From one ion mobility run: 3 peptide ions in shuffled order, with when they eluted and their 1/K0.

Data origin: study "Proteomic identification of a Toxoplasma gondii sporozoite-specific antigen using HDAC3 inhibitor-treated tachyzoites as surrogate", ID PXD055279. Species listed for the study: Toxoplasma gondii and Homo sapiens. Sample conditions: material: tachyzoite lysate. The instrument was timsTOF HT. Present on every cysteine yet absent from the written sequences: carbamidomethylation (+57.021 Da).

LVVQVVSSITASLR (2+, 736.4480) RT 19.2 min; 1/K0 = 1.119
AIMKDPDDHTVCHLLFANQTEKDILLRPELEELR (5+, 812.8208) RT 14.5 min; 1/K0 = 1.089
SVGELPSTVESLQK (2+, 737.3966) RT 9.9 min; 1/K0 = 1.012